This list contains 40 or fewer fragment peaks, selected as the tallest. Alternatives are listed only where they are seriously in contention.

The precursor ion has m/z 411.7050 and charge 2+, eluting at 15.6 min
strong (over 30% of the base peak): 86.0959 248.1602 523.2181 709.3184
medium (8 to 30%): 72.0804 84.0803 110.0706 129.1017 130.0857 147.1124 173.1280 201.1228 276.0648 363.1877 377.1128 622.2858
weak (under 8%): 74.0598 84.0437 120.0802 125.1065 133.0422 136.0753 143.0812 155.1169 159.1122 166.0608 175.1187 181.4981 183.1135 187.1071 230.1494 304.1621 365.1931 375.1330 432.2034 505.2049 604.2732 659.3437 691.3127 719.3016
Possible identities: {"LSVC[Carbamidomethyl]DTK": "secure"}
Elemental formula: C33H59N9O13S
Theoretical neutral mass: 821.3953 Da
Mass error: +0.2 ppm
Cleavages seen: 6 of 6
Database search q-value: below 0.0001
Organism: Toxoplasma gondii
Neutral mass: 821.395 Da
Order taken from the database: none
Ion assignments: 147.1124 is y1+; 248.1602 is y2+; 363.1877 is y3+; 523.2181 is y4+; 622.2858 is y5+; 709.3184 is y6+; 201.1228 is b2+; 129.1017 is y1-H2O+; 130.0857 is y1-NH3+; 230.1494 is y2-H2O+; 505.2049 is y4-H2O+; 604.2732 is y5-H2O+; 691.3127 is y6-H2O+; 183.1135 is b2-H2O+; 173.1280 is a2+; 159.1122 is int SV-CO; 187.1071 is int SV; 276.0648 is int C[Carbamidomethyl]D; 375.1330 is int VC[Carbamidomethyl]D; 377.1128 is int C[Carbamidomethyl]DT; 72.0804 is immonium V; 74.0598 is immonium T; 84.0803 is immonium K-NH3; 86.0959 is immonium L/I; 133.0422 is immonium C(cam)

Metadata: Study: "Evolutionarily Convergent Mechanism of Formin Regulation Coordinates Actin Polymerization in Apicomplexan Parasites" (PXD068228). The sample material stems from Toxoplasma gondii ME49. Sample conditions: strain: ME49; extract: in-gel tryptic digest. The protease used was trypsin. The instrument in this experiment was Orbitrap Eclipse.